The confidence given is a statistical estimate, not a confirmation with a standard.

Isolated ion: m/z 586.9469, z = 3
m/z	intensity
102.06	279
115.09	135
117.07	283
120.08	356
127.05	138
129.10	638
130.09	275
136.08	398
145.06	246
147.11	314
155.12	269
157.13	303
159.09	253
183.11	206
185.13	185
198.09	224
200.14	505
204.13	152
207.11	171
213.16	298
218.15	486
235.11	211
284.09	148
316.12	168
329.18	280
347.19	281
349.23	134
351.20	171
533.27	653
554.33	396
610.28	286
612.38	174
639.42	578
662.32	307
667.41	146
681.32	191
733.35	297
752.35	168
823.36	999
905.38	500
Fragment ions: 102.06 = E immonium | 120.08 = F immonium | 129.10 = y1-H2O | 130.09 = y1-NH3 | 147.11 = y1 | 198.09 = b3²⁺ | 204.13 = y2 | 351.20 = y3 | 610.28 = y6 | 681.32 = y7 | 752.35 = y8 | 823.36 = b7
Interpretation: HEQLEADIAAAGSDFGK - almost certain, 99%
Calculated mass: 1757.8220 Da; Share of listed intensity explained: 33%; Cleavages seen: 8 of 16; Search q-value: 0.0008

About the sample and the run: Species sampled: Bacillus subtilis subsp. subtilis str. 168. Conditions of this sample: strain: 168. The peptides come from proteins digested with trypsin. The experiment used Q Exactive as its mass spectrometer.